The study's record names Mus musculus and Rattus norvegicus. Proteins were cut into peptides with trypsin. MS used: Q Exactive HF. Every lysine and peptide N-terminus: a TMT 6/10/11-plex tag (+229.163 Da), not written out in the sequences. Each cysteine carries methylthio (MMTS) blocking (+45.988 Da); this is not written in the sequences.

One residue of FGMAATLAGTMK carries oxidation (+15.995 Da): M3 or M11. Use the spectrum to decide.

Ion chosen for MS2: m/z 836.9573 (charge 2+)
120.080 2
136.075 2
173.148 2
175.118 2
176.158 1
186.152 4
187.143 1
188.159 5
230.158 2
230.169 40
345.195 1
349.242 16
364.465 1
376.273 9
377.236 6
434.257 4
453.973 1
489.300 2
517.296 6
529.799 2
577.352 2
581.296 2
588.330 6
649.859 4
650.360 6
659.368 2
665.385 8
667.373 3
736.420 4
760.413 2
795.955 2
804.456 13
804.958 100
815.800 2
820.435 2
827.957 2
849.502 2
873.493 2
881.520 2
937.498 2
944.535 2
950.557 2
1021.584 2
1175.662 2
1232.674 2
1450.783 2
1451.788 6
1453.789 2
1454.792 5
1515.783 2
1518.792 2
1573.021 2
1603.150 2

It is on M3, making the peptide FGM(+15.99)AATLAGTMK. y4 at 665.385, y5 at 736.420 and y6 at 849.502: consistent with M3, not with M11.

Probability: 0.99
Annotation:
* 376.273 = y1
* 665.385 = y4
* 736.420 = y5
* 849.502 = y6
* 950.557 = y7
* 1021.584 = y8
* 377.236 = b1
* 434.257 = b2
* 581.296 = b3
* 937.498 = b7
* 489.300 = y2-H2O
* 1175.662 = y10-CH4SO
* 1232.674 = y11-CH4SO
* 517.296 = b3-CH4SO
* 588.330 = b4-CH4SO
* 659.368 = b5-CH4SO
* 760.413 = b6-CH4SO
* 944.535 = b8-CH4SO
* 349.242 = a1
* 804.958 = parent-CH4SO++
* 827.957 = parent-H2O++
* 120.080 = immonium F
* 230.169 = tag ion